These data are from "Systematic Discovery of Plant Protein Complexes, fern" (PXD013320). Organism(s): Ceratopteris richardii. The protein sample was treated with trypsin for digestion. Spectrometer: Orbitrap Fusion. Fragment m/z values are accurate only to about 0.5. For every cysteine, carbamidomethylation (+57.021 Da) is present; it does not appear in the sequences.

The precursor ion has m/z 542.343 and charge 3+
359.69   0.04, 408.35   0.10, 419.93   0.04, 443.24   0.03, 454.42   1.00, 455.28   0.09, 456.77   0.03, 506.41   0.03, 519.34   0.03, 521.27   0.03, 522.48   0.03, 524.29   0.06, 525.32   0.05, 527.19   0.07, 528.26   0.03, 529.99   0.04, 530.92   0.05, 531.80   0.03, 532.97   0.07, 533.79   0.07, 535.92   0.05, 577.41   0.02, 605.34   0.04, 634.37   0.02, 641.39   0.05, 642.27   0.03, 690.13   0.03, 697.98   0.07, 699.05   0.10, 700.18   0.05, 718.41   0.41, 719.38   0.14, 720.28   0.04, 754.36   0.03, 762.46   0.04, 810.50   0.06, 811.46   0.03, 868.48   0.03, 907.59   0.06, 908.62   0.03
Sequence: ITHAPVVPPVLVALAK
Posterior probability: 90%
Calculated mass: 1624.0076 Da; Intensity explained: 58%; Bonds covered: 4 of 15; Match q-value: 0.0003; Protein: 4-coumarate--CoA ligase (KP509_25G005600, A0A8T2RMJ8); Precursor neutral mass: 1624.007 Da; Order not shown by the fragments: I1-V7, L11-K16
Annotation: 408.35 = b8++, 454.42 = y9++, 456.77 = b9++, 506.41 = b10++, 718.41 = b7, 719.38 = b7 isotope, 810.50 = y8, 811.46 = y8 isotope, 907.59 = y9, 908.62 = y9 isotope